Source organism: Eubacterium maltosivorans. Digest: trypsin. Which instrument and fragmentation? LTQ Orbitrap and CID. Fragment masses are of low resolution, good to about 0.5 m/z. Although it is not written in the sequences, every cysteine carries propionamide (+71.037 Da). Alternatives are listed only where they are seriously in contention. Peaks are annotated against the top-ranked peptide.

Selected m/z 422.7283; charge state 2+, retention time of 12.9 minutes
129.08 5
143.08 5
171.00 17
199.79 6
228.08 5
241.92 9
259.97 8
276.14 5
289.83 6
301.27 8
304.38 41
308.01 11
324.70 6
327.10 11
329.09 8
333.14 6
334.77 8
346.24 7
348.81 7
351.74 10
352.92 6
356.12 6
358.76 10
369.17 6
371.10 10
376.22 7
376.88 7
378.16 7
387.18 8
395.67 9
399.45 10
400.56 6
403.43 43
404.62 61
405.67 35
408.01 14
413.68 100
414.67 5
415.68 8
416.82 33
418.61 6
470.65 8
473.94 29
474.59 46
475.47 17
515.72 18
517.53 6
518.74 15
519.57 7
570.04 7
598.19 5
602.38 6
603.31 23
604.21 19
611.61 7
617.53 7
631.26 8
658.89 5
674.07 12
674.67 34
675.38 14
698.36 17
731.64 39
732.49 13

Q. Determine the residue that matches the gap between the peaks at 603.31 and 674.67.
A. Difference 71.36, in line with alanine (A) (residue mass 71.04).

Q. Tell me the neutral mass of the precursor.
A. Neutral mass: 843.442 Da; formula: (m/z − 1.00728) × 2.

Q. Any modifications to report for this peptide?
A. Modifications to report: none.

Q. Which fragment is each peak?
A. 304.38 y2 | 403.43 y3 | 474.59 y4 | 603.31 y5 | 674.67 y6 | 731.64 y7 | 413.68 parent-18^2 | 475.47 y4 13C | 732.49 y7 13C

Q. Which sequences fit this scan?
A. LGAEAVER
How sure: 98%

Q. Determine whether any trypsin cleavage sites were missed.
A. None were missed.